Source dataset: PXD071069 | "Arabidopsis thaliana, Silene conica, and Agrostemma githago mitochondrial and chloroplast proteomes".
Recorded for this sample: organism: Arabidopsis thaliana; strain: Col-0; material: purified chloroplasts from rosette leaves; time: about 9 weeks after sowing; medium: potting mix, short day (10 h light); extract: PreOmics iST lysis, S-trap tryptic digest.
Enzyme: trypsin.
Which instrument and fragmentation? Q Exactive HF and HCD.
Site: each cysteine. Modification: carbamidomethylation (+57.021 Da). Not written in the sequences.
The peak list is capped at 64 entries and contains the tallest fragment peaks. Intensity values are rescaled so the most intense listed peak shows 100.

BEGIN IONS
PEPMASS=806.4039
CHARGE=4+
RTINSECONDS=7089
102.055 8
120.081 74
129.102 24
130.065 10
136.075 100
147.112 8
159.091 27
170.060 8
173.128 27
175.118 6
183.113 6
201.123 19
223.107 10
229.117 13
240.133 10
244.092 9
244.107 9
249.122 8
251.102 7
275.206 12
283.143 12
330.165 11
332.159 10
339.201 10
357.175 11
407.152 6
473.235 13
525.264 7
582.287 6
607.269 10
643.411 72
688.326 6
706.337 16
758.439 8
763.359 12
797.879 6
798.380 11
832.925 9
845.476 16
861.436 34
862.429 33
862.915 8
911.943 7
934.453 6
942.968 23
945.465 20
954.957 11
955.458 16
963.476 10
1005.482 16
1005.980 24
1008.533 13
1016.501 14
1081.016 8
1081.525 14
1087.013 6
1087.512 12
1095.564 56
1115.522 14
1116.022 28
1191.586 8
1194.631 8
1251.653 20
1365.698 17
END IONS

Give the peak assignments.
147.112,y1 +K
275.206,y2 +K
643.411,y6
758.439,y7 +D
845.476,y8 +S
1008.533,y9 +Y
1095.564,y10 +S
1194.631,y11 +V
1251.653,y12 +G
1365.698,y13 +N
832.925,y16^2+ +GEL
861.436,y17^2+ +G
942.968,y18^2+ +Y
1016.501,y19^2+ +F
1081.016,y20^2+ +E
251.102,b2 +YS
607.269,b5 +VEQ
706.337,b6 +V
763.359,b7 +G
862.429,b8 +V
963.476,b9 +T
1191.586,b11 +VE
129.102,y1-H2O
934.453,y18-NH3^2+
332.159,b3-H2O
688.326,b6-H2O
945.465,b9-H2O
223.107,a2
173.128,internal VT-CO
183.113,internal VT-H2O
201.123,internal VT
229.117,internal VE
244.092,internal GGE
330.165,internal TVE
357.175,internal VEQ
407.152,internal YGGE
102.055,E immonium
120.081,F immonium
136.075,Y immonium
1081.525,y20^2+ M+1

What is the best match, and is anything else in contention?
1. YSVEQVGVTVEFYGGELNGVSYSDPATVKK - near certain, 99%

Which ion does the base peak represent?
The peak at m/z 136.075 is Y immonium: the immonium ion of tyrosine.

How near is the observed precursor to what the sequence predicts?
The deviation from the calculated m/z of 806.4015 is +3.0 ppm.

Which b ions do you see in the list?
b2, b5, b6, b7, b8, b9 and b11.